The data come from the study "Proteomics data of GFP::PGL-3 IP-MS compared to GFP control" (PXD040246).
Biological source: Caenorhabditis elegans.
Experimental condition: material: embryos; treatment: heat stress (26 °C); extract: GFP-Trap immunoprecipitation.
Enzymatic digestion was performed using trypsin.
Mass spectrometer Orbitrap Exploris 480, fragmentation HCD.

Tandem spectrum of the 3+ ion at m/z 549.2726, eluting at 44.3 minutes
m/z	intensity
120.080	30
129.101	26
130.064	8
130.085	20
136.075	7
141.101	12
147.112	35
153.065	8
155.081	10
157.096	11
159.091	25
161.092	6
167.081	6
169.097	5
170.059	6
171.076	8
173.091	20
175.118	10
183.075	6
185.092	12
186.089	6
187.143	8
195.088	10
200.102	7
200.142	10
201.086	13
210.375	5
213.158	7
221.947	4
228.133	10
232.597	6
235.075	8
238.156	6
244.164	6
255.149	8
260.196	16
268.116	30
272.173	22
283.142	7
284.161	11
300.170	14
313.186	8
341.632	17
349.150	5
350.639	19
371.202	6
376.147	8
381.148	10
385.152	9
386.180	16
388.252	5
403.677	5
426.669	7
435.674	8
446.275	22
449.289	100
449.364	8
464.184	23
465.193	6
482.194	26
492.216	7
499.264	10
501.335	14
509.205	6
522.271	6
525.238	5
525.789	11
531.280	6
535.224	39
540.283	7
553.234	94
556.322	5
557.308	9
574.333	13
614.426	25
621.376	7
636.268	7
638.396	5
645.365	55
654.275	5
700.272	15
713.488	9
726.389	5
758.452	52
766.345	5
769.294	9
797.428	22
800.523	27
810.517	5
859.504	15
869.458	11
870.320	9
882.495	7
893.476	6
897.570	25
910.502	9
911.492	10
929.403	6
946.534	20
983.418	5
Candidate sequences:
  HGDATAM(+15.99)STLAQWLK (0.99)
Formula: C71H112N20O23S; Monoisotopic mass: 1644.7930 Da; Error: +1.8 ppm; Bonds covered: 12 of 14; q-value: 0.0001; Protein: 26S proteasome non-ATPase regulatory subunit 1 (rpn-2, Q18115)
Peak identities: b6 at 553.234, y5 at 645.365, y6 at 758.452, b6-H2O at 535.224, y1 at 147.112, b6-H2O^2 at 268.116, y1-H2O at 129.101, b5 at 482.194, W immonium at 159.091, b5-H2O at 464.184, y3 at 446.275, internal WL-CO at 272.173, y8 at 946.534, internal AT at 173.091, y1-NH3 at 130.085, b7^2 at 350.639, b7-H2O^2 at 341.632, internal AQW at 386.180, y2 at 260.196, b7 at 700.272, y7 at 859.504, internal WL at 300.170, y4 at 574.333, b2 at 195.088, internal AT-H2O at 155.081, internal LAQW at 499.264, b4 at 381.148, y4-NH3 at 557.308, b8-H2O^2 at 385.152, b8-H2O at 769.294, internal LAQ at 313.186, internal M(+15.99)S at 235.075, b9-H2O^2 at 435.674, b7-CH4SO at 636.268, internal AQ at 200.102, b10-H2O^2 at 492.216, b5-H2O^2 at 232.597, y4-H2O at 556.322, b10-H2O at 983.418, a6 at 525.238